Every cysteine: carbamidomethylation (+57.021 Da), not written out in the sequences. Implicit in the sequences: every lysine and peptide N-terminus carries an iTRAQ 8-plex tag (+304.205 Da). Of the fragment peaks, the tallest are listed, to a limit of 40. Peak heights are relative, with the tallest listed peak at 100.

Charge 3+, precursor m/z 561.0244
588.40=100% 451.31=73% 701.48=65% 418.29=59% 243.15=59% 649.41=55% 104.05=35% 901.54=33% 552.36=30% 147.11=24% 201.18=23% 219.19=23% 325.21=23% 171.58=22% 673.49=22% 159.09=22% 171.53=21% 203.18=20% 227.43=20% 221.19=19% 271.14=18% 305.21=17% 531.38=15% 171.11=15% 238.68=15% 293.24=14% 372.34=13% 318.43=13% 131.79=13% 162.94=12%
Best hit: LLGLMSLPTK (firm, 99%)
Formula: C63[13C]14H137N17[15N]2O19S
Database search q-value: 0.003
Protein match: Rabenosyn, RAB effector (RBSN, A0A452F976)
Neutral mass: 1680.051 Da
Peaks accounted for: M immonium 104.05 | int. LG 171.11 | tag ion 305.21 | y3^2 325.21 | b1 418.29 | y1 451.31 | b2 531.38 | y2 552.36 | b3 588.40 | y3 649.41 | a4 673.49 | b4 701.48 | b6-H2O 901.54

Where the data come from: Species of origin: Capra hircus. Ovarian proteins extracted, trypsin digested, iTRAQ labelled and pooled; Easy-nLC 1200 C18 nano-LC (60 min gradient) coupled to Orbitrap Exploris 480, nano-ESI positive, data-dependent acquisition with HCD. Sample conditions: strain: Anhui white goat; material: ovary; itraq mix: prepubertal and pubertal ovaries. Proteolytic enzyme: trypsin.